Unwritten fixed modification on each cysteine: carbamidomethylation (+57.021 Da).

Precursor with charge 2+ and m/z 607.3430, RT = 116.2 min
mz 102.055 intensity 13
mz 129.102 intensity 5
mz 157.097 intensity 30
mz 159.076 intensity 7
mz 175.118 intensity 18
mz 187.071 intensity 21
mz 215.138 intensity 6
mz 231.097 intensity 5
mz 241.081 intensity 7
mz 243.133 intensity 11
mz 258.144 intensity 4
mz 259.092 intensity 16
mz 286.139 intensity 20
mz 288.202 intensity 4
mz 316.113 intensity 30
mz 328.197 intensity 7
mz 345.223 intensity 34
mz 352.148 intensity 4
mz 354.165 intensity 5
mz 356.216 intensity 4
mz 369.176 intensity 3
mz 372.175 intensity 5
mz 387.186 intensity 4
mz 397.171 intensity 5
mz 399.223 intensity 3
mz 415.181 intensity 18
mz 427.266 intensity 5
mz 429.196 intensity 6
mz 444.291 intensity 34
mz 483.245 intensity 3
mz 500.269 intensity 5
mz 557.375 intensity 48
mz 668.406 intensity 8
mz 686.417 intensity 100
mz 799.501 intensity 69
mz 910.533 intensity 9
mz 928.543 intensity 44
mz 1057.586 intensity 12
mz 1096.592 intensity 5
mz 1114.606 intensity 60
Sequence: VGEEIEIVGIR
Certainty: 0.85
Alternative assignments: VGEELEIVGIR (prob. 0.15)
Modified residues: none; Molecular formula: C53H92N14O18; Precursor mass error: +0.0 ppm; Residues the ladder does not order: none
Peak assignments (top candidate): y6 686.417, y7 799.501, y10 1114.606, y5 557.375, y8 928.543, y4 444.291, y3 345.223, b2 157.097, int(GEE) 316.113, int(GE) 187.071, b3 286.139, b4 415.181, y1 175.118, int(EE) 259.092, immonium E 102.055, y9 1057.586, int(EI) 243.133, y8-H2O 910.533, y6-H2O 668.406, int(GE-CO) 159.076, y3-NH3 328.197, int(EE-H2O) 241.081, int(EI-CO) 215.138, int(GEEI) 429.196, y4-NH3 427.266, int(EEI-H2O) 354.165, int(EEI) 372.175, int(EE-CO) 231.097, b4-H2O 397.171, a2 129.102, y10-H2O 1096.592, a3 258.144, int(IEI) 356.216, a4 387.186, y2 288.202, int(EIVG) 399.223

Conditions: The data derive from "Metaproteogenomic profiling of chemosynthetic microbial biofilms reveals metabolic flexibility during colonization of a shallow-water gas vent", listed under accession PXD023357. Conditions of this sample: organism: microbial mat metagenome (Epsilon- and Gammaproteobacteria); material: filamentous microbial biofilm; setting: shallow-water marine gas vent, about 3 m depth; extract: total protein, Laemmli buffer and urea, in-gel trypsin digest; method: label-free nanoLC-MS/MS, C18, Q Exactive HF, data-dependent acquisition. Digestion: trypsin.